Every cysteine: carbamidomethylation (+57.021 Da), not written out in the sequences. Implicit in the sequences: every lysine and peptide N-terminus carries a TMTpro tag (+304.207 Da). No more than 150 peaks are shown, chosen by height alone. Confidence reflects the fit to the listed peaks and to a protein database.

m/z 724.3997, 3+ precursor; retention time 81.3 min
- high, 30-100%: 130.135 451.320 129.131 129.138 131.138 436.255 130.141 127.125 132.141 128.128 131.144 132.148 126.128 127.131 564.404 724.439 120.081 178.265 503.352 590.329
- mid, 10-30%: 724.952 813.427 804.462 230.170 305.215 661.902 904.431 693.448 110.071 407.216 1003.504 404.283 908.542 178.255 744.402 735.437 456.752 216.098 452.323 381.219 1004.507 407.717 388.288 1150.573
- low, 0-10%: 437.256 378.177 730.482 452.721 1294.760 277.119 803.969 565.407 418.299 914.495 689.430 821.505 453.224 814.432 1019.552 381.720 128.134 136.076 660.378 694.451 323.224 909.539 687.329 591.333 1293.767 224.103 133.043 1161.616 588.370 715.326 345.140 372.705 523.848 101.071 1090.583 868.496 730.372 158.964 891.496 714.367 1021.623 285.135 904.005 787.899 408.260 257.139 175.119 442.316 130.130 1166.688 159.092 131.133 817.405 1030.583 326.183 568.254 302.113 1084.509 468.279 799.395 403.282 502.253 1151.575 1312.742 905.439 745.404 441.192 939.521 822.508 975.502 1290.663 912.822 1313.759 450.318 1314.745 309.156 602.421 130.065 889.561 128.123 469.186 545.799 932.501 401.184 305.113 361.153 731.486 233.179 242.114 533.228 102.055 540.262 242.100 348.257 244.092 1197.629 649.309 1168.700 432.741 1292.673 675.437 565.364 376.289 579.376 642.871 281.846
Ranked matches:
#1 MPGPGCVFLSQEIK: confident
Chemical formula: C85[13C]14H161N19[15N]4O26S2; Theoretical neutral mass: 2170.1776 Da; Precursor error: -0.1 ppm; Intensity explained: 63%; Backbone bonds with an ion: 11 of 13; Source protein: Hydroxyacyl-thioester dehydratase type 2 (Rpp14, J3QMX0); Location: 90-103; Order not fixed by the main ion series: P2-G3, P4-G5
Assigned peaks: 101.071: imm Q | 102.055: imm E | 120.081: imm F | 126.128: tag reporter | 127.125: tag reporter | 127.131: tag reporter | 128.123: tag reporter | 128.128: tag reporter | 128.134: tag reporter | 129.131: tag reporter | 129.138: tag reporter | 130.130: tag reporter | 130.135: tag reporter | 130.141: tag reporter | 131.133: tag reporter | 131.138: tag reporter | 131.144: tag reporter | 132.141: tag reporter | 132.148: tag reporter | 133.043: imm C(cam) | 305.215: whole tag | 309.156: int(PGPG) | 345.140: int(SQE) | 408.260: a1 | 436.255: b1 | 437.256: b1 iso1 | 451.320: y1 | 452.323: y1 iso1 | 469.186: int(PGPGC) | 564.404: y2 | 565.407: y2 iso1 | 568.254: int(PGPGCV) | 590.329: b3 | 591.333: b3 iso1 | 675.437: y3-H2O | 693.448: y3 | 694.451: y3 iso1 | 744.402: b5 | 745.404: b5 iso1 | 821.505: y4 | 822.508: y4 iso1 | 904.431: b6 | 905.439: b6 iso1 | 908.542: y5 | 909.539: y5 iso1 | 975.502: a7 | 1003.504: b7 | 1004.507: b7 iso1 | 1021.623: y6 | 1150.573: b8 | 1151.575: b8 iso1 | 1168.700: y7
Further peaks fit a co-eluting peptide: VVWDSQAAEHFFEYKK [z=4] - 503.352: b2 | 689.430: b3 | 804.462: b4 | 891.496: b5 | 1019.552: b6 | 1090.583: b7 | 1161.616: b8 | 1290.663: b9

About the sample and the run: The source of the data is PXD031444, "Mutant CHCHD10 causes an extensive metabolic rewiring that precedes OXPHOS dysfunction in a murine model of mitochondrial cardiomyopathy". Species sampled: Mus musculus. The digesting enzyme was trypsin. The spectra come from Orbitrap Fusion Lumos, and fragmentation was by HCD.